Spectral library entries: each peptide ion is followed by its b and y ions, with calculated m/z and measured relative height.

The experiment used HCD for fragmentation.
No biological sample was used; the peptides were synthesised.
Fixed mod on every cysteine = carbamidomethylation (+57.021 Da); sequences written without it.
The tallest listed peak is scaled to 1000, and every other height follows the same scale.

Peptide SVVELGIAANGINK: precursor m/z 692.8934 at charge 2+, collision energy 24
1198.679 / 120 <y12>
1124.631 / 20 <b12>
1099.611 / 230 <y11>
1011.547 / 20 <b11>
970.568 / 340 <y10>
857.484 / 1000 <y9>
840.483 / 50 <b9>
800.462 / 210 <y8>
769.445 / 50 <b8>
698.408 / 80 <b7>
687.378 / 580 <y7>
616.341 / 300 <y6>
599.843 / 130 <y12(2+)>
585.324 / 140 <b6>
550.309 / 20 <y11(2+)>
545.304 / 140 <y5>
528.303 / 170 <b5>
485.788 / 40 <y10(2+)>
431.261 / 70 <y4>
415.219 / 410 <b4>
374.240 / 20 <y3>
286.176 / 230 <b3>
261.156 / 120 <y2>
187.108 / 300 <b2>
147.113 / 110 <y1>

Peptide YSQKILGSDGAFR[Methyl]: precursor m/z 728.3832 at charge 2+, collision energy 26
1077.605 / 170 <y10>
992.505 / 40 <b9>
949.510 / 600 <y9>
877.478 / 40 <b8>
836.426 / 1000 <y8>
790.446 / 40 <b7>
733.424 / 410 <b6>
723.342 / 830 <y7>
666.321 / 140 <y6>
646.852 / 130 <y12(2+)>
620.340 / 540 <b5>
603.336 / 250 <y11(2+)>
539.306 / 210 <y10(2+)>
507.256 / 250 <b4>
464.262 / 230 <y4>
379.161 / 100 <b3>
251.103 / 30 <b2>
189.135 / 30 <y1>

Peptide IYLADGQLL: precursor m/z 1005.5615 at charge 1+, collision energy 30
874.467 / 110 <b8>
761.383 / 210 <b7>
633.324 / 50 <b6>
616.330 / 50 <y6>
576.303 / 140 <b5>
461.276 / 130 <b4>
390.239 / 540 <b3>
277.155 / 1000 <b2>
245.186 / 60 <y2>
132.102 / 30 <y1>

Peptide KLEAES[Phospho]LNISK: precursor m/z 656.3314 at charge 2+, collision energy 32
1183.561 / 179 <y10>
1070.477 / 161 <y9>
965.434 / 232 <b8>
941.434 / 143 <y8>
574.356 / 125 <y5>
571.309 / 161 <b5>
461.272 / 268 <y4>
442.266 / 71 <b4>
371.229 / 214 <b3>
347.229 / 232 <y3>
242.186 / 232 <b2>
234.145 / 1000 <y2>
147.113 / 411 <y1>

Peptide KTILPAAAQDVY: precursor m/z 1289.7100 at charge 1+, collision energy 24
1161.615 / 50 <y11>
1108.636 / 1000 <b11>
1060.567 / 40 <y10>
1009.568 / 460 <b10>
947.483 / 220 <y9>
894.541 / 290 <b9>
834.399 / 870 <y8>
766.482 / 300 <b8>
695.445 / 300 <b7>
624.408 / 180 <b6>
595.272 / 10 <y5>
553.371 / 30 <b5>
456.318 / 60 <b4>

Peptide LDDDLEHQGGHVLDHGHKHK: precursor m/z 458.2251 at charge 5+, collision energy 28
971.517 / 100 <y8>
858.433 / 200 <y7>
793.906 / 150 <y14(2+)>
743.406 / 140 <y6>
725.377 / 320 <y13(2+)>
687.000 / 300 <y18(3+)>
661.347 / 440 <y12(2+)>
658.797 / 270 <b12(2+)>
648.658 / 880 <y17(3+)>
610.315 / 490 <y16(3+)>
609.263 / 40 <b11(2+)>
606.347 / 220 <y5>
572.621 / 480 <y15(3+)>
549.326 / 130 <y4>
535.796 / 200 <y9(2+)>
529.606 / 900 <y14(3+)>
486.262 / 270 <y8(2+)>
459.172 / 160 <b4>
441.234 / 50 <y12(3+)>
429.720 / 130 <y7(2+)>
412.267 / 110 <y3>
403.220 / 70 <y10(3+)>
372.207 / 1000 <y6(2+)>
344.145 / 130 <b3>
303.677 / 160 <y5(2+)>
284.172 / 510 <y2>
275.166 / 30 <y4(2+)>
229.118 / 490 <b2>
147.113 / 410 <y1>

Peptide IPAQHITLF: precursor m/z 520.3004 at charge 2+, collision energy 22
926.509 / 330 <y8>
874.515 / 280 <b8>
829.457 / 150 <y7>
761.430 / 530 <b7>
758.420 / 20 <y6>
660.383 / 190 <b6>
630.361 / 30 <y5>
547.299 / 100 <b5>
493.302 / 30 <y4>
463.758 / 1000 <y8(2+)>
437.761 / 610 <b8(2+)>
410.240 / 20 <b4>
381.219 / 350 <b7(2+)>
380.218 / 70 <y3>
330.695 / 20 <b6(2+)>
279.170 / 330 <y2>
211.144 / 70 <b2>
166.086 / 380 <y1>

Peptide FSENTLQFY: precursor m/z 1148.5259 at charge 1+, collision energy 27
967.452 / 791 <b8>
820.384 / 952 <b7>
692.325 / 871 <b6>
579.241 / 1000 <b5>
570.292 / 129 <y4>
478.193 / 436 <b4>
457.208 / 306 <y3>
364.150 / 129 <b3>
329.150 / 161 <y2>
235.108 / 145 <b2>
182.081 / 452 <y1>

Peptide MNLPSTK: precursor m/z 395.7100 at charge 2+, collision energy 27
659.372 / 650 <y6>
545.329 / 460 <y5>
432.245 / 1000 <y4>
359.175 / 70 <b3>
335.193 / 120 <y3>
273.168 / 20 <y5(2+)>
248.160 / 110 <y2>
246.091 / 580 <b2>
216.626 / 20 <y4(2+)>
147.113 / 60 <y1>

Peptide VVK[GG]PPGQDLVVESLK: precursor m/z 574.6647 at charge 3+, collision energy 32
1281.705 / 100 <y12>
1184.652 / 190 <y11>
1087.599 / 70 <y10>
1048.579 / 50 <b9>
1030.578 / 40 <y9>
935.495 / 100 <b8>
902.519 / 270 <y8>
820.468 / 30 <b7>
787.492 / 230 <y7>
762.425 / 200 <y13(2+)>
674.408 / 750 <y6>
641.356 / 1000 <y12(2+)>
592.830 / 190 <y11(2+)>
575.340 / 970 <y5>
538.335 / 30 <b4>
524.793 / 20 <b9(2+)>
476.271 / 320 <y4>
468.251 / 60 <b8(2+)>
441.282 / 450 <b3>
410.737 / 10 <b7(2+)>
347.229 / 330 <y3>
337.708 / 20 <y6(2+)>
318.197 / 20 <b5(2+)>
269.671 / 30 <b4(2+)>
260.197 / 130 <y2>
199.144 / 450 <b2>
147.113 / 190 <y1>

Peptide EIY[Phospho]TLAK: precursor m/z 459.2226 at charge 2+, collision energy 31
788.395 / 50 <y6>
675.311 / 1000 <y5>
486.164 / 20 <b3>
432.282 / 270 <y4>
394.701 / 90 <y6(2+)>
331.234 / 240 <y3>
243.134 / 20 <b2>
218.150 / 590 <y2>
147.113 / 330 <y1>